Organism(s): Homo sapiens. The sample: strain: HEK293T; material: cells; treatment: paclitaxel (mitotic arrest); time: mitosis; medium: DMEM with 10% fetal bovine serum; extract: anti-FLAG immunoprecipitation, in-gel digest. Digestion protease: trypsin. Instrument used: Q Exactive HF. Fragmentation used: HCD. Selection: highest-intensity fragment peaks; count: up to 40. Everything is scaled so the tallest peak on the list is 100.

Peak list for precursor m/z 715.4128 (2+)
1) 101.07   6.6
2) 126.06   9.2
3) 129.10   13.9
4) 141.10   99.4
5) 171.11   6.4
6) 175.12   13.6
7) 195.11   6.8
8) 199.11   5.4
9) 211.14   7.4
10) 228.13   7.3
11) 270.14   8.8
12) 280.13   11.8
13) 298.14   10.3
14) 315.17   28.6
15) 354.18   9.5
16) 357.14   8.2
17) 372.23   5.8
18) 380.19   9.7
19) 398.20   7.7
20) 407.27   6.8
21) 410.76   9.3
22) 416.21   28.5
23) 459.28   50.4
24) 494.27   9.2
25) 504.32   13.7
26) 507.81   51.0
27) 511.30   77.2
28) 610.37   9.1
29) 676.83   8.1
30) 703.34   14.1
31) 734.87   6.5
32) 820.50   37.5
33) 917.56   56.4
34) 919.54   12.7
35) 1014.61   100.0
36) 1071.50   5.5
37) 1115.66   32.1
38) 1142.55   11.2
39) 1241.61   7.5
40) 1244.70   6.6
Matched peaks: 175.12 y1 | 511.30 y5 | 610.37 y6 | 820.50 y8 | 410.76 y8^2 | 917.56 y9 | 459.28 y9^2 | 1014.61 y10 | 507.81 y10^2 | 1115.66 y11 | 1244.70 y12 | 315.17 b2 | 416.21 b3 | 494.27 y5-NH3 | 298.14 b2-NH3 | 398.20 b3-H2O | 171.11 internal TP-CO | 195.11 internal PP | 199.11 internal TP | 211.14 internal PL | 407.27 internal PPLV | 504.32 internal PPPLV
ID: [Carbamidomethyl]-KETPPPLVPPAAR, low, 55%; or KE[Carbamidomethyl]TPPPLVPPAAR, very low, 20%; or K[Carbamidomethyl]ETPPPLVPPAAR, very low, 15%
Species: Homo sapiens; Measured neutral mass: 1428.811 Da